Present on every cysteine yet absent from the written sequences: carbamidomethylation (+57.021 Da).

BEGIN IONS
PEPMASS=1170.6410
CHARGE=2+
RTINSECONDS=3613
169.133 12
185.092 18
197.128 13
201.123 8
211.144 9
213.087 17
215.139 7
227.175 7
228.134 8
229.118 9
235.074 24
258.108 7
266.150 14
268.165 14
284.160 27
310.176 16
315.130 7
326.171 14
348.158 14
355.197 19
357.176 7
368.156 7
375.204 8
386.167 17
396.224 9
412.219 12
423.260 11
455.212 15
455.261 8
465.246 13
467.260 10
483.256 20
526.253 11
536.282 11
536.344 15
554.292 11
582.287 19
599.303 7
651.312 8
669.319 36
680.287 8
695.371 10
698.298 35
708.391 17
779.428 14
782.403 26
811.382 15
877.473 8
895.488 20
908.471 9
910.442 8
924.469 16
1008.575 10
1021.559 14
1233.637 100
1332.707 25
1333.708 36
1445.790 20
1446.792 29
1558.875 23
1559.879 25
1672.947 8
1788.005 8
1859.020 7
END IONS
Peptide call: SPVAGAADILLVPDIEAGN(deam)ILYK (0.98)
Intensity explained: 77%
Protein match: Phosphate butyryltransferase (ptb2, B5YA15)
Protein positions: 232-254
Organism: Coprothermobacter proteolyticus
Residues the ladder does not order: S1-P2, P13-D14, G18-N19, Y22-K23
Assignments: 169.133 internal PV-CO, 185.092 b2, 197.128 internal PV, 201.123 internal DI-CO, 213.087 internal PD, 227.175 internal IL, 228.134 internal VAG, 229.118 internal DI, 258.108 internal AAD, 266.150 b3-H2O, 268.165 internal PVA, 284.160 b3, 310.176 y2, 315.130 internal GAAD, 326.171 internal PDI, 355.197 b4, 357.176 internal AGN(deam)I, 396.224 internal PVAGA, 412.219 b5, 423.260 y3, 455.212 internal PDIE, 455.261 a6, 465.246 b6-H2O, 467.260 internal PVAGAA, 483.256 b6, 526.253 internal PDIEA, 536.282 b7-H2O, 536.344 y4, 554.292 b7, 651.312 b8-H2O, 669.319 b8, 708.391 y6, 779.428 y7, 782.403 b9, 877.473 b10-H2O, 895.488 b10, 908.471 y8, 1008.575 b11, 1021.559 y9, 1233.637 y11, 1332.707 y12, 1333.708 y12+i, 1445.790 y13, 1446.792 y13+i, 1558.875 y14, 1559.879 y14+i

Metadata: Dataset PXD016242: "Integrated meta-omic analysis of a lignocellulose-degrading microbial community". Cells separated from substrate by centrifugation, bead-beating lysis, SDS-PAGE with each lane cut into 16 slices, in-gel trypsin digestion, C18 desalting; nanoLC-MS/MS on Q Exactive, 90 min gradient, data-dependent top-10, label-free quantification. Recorded for this sample: organism: SEM1b microbial consortium (Ruminiclostridium thermocellum, Coprothermobacter proteolyticus, Methanothermobacter thermautotrophicus and others); material: cells from culture; medium: spruce cellulose medium; time: 13 h. The peptides come from proteins digested with trypsin. Run on Q Exactive, fragmented with HCD.